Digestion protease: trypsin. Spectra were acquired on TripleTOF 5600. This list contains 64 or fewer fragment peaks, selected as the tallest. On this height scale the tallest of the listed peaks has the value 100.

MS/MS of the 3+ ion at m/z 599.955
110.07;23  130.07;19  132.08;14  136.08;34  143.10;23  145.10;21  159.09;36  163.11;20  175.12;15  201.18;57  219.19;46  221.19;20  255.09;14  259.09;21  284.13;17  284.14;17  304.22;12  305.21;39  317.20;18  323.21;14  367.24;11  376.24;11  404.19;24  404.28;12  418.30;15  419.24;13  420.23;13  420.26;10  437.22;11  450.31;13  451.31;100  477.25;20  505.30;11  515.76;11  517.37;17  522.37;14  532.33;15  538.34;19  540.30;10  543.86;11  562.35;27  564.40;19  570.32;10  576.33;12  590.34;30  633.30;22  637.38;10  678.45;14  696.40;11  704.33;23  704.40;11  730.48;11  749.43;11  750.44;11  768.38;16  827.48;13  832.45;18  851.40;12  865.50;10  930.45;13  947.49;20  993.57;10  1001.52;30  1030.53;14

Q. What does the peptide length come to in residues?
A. Number of residues: 14.

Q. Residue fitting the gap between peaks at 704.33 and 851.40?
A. Taking the difference yields 147.07, in agreement with phenylalanine (F), residue mass 147.07.

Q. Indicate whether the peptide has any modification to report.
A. Yes (an iTRAQ 8-plex tag on the N-terminus).

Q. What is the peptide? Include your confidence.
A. (itraq8)-DGILEDFATQGGDR (confidence 99%)

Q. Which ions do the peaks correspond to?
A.
* 305.21 = tag ion
* 590.34 = b3+
* 562.35 = a3+
* 404.19 = y4+
* 704.33 = y7+
* 633.30 = y6+
* 947.49 = b6+
* 477.25 = b2+
* 175.12 = y1+
* 420.23 = b1+
* 851.40 = y8+

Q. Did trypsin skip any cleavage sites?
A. No, none.

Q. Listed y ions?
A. y1, y4, y6, y7 and y8.

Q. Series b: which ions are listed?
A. b1, b2, b3 and b6.